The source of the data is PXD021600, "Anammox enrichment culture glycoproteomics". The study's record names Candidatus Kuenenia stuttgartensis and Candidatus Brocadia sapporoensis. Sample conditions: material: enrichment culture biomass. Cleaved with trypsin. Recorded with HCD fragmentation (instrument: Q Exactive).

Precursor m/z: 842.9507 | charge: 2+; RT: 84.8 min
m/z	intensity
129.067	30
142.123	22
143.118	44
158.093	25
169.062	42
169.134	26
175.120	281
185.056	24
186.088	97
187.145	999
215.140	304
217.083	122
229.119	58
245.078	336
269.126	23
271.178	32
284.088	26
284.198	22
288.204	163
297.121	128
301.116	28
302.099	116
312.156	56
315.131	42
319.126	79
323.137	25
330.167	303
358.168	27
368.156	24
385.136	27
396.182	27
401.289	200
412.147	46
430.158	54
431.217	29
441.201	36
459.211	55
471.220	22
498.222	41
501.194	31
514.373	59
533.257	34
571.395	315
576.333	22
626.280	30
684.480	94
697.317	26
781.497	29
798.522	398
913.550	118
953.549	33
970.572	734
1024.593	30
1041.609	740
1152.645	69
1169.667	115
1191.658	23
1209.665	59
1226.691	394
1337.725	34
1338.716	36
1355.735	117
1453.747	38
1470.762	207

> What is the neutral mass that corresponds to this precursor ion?
Subtract 1.00728 from the m/z and multiply the result by 2: 1683.887 Da.

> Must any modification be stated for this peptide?
No, none.

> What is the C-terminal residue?
R = arginine.

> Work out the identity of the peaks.
175.120: y1, 288.204: y2, 401.289: y3, 514.373: y4, 571.395: y5, 684.480: y6, 798.522: y7, 913.550: y8, 970.572: y9, 1041.609: y10, 1169.667: y11, 1226.691: y12, 1355.735: y13, 1470.762: y14, 215.140: b2, 330.167: b3, 459.211: b4, 158.093: y1-NH3, 271.178: y2-NH3, 781.497: y7-NH3, 953.549: y9-NH3, 1152.645: y11-NH3, 576.333: y11-H2O 2+, 1209.665: y12-NH3, 1337.725: y13-H2O, 1338.716: y13-NH3, 312.156: b3-H2O, 441.201: b4-H2O, 498.222: b5-H2O, 626.280: b6-H2O, 697.317: b7-H2O, 187.145: a2, 431.217: a4, 129.067: internal AG, 186.088: internal GQ, 217.083: internal DE-CO, 229.119: internal LD, 245.078: internal DE, 284.088: internal DEG-H2O, 284.198: internal LGL, 297.121: internal EGQ-H2O, 302.099: internal DEG, 315.131: internal EGQ, 430.158: internal DEGQ

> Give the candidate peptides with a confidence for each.
  TLDEGQAGDNLGLLLR, probability 0.99